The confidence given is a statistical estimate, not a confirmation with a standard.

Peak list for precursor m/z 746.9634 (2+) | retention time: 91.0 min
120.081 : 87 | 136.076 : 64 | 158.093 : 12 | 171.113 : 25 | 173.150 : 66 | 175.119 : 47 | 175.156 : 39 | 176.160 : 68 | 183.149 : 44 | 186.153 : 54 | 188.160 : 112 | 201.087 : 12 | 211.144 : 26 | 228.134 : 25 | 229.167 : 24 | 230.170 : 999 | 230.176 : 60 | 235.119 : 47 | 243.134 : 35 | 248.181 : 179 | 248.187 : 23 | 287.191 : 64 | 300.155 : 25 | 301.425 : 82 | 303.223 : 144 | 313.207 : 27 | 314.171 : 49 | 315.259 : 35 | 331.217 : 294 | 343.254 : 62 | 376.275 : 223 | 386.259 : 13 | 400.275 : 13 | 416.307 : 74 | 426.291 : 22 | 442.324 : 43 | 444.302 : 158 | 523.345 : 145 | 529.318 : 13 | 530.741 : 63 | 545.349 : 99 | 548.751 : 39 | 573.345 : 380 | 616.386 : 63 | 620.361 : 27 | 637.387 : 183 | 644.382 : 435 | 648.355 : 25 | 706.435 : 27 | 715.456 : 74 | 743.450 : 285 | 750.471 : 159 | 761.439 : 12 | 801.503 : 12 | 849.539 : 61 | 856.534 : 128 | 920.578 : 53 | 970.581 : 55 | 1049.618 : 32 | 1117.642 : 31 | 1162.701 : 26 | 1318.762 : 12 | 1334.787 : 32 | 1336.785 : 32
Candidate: [+229.1629]-TLEAVLNFK[+229.1629]
Confidence: firm, 99%
PTMs: a TMT 6/10/11-plex tag on the N-terminus and a TMT 6/10/11-plex tag on K9
Calculated monoisotopic mass: 1491.9067 Da
Error: +3.7 ppm
Bond coverage: 8 of 8
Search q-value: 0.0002
Identified fragments: 120.08 immonium F, 171.11 AV internal, 201.09 EA internal, 228.13 LN internal, 230.17 cleaved tag, 243.13 LE internal, 300.16 EAV internal, 303.22 a1, 314.17 LEA internal, 331.22 b1, 376.28 y1, 416.31 a2, 426.29 b2-18, 444.30 b2, 523.35 y2, 545.35 a3, 573.35 b3, 616.39 a4, 620.36 y3-17, 637.39 y3, 644.38 b4, 715.46 a5, 743.45 b5, 750.47 y4, 849.54 y5, 856.53 b6, 920.58 y6, 970.58 b7, 1049.62 y7, 1117.64 b8, 1162.70 y8

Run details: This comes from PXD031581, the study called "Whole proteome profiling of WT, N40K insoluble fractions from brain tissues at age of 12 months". The sample was obtained from Mus musculus. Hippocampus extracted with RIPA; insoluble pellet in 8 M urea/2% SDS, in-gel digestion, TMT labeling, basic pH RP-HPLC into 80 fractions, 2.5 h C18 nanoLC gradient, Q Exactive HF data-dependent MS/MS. Recorded for this sample: run type: fraction series; material: hippocampus; time: 12 months of age; extract: RIPA-insoluble fraction (8 M urea, 2% SDS); tmt mix: wild type and N40K transgenic; fraction: 30. Cleaved with trypsin. Fragment spectra were generated by HCD and measured on Q Exactive HF.